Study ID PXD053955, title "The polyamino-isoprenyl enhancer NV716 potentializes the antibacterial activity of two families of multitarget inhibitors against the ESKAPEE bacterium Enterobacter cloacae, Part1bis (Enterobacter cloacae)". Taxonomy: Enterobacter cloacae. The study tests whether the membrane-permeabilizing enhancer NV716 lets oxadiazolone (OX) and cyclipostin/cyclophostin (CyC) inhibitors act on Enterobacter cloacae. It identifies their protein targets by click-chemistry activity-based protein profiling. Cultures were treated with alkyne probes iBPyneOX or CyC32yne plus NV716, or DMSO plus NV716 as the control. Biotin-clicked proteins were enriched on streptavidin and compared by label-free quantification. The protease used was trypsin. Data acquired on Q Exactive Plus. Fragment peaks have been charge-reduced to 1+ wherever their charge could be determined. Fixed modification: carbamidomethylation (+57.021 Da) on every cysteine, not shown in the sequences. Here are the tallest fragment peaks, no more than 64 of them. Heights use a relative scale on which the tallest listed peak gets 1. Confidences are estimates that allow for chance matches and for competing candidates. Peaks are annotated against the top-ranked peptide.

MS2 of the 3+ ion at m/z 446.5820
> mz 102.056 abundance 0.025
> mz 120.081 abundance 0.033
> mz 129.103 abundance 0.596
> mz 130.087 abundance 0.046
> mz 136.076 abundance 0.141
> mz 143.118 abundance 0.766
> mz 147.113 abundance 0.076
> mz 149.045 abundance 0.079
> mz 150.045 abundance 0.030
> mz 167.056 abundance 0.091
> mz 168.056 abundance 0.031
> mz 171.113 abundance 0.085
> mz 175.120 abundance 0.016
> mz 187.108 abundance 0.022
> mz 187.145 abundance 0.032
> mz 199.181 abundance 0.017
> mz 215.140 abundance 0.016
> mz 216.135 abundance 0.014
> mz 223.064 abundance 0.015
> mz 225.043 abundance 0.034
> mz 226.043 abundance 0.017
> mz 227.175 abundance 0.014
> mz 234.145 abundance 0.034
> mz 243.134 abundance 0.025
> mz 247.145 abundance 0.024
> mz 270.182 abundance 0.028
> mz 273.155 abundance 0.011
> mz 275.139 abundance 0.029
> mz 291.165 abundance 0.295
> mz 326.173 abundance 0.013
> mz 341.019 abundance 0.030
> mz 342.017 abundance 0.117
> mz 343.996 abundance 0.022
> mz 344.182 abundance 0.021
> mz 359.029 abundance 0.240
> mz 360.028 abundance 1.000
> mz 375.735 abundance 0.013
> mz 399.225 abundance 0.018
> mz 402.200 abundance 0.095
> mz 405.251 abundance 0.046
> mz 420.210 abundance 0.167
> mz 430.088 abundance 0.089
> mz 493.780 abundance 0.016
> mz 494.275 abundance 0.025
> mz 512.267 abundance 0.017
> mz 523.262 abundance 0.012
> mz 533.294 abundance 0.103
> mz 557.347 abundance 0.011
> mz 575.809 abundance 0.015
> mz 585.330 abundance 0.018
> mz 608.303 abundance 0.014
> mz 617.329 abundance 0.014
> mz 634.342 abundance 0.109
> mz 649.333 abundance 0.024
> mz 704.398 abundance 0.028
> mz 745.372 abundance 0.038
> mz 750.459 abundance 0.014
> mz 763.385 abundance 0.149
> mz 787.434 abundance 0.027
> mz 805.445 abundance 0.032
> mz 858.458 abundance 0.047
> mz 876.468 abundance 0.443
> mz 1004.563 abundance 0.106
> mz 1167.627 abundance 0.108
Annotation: 147.113 [y1]; 234.145 [y2]; 291.165 [y3]; 420.210 [y4]; 533.294 [y5]; 634.342 [y6]; 763.385 [y7]; 876.468 [y8]; 1004.563 [y9]; 1167.627 [y10]; 171.113 [b2]; 704.398 [b6]; 805.445 [b7]; 129.103 [y1-18]; 130.087 [y1-17]; 216.135 [y2-18]; 273.155 [y3-18]; 402.200 [y4-18]; 745.372 [y7-18]; 858.458 [y8-18]; 493.780 [y9-18^2]; 494.275 [y9-17^2]; 575.809 [y10-17^2]; 557.347 [b5-18]; 787.434 [b7-18]; 143.118 [a2]; 187.145 [int(TL-28)]; 215.140 [int(TL)]; 243.134 [int(LE)]; 326.173 [int(LET-18)]; 344.182 [int(LET)]; 405.251 [int(IYK)]; 102.056 [imm(E)]; 136.076 [imm(Y)]
Candidate peptides:
#1 GIYKLETLEGSK | 0.50
#2 GIYKLETIEGSK | 0.50
Measured neutral mass: 1336.724 Da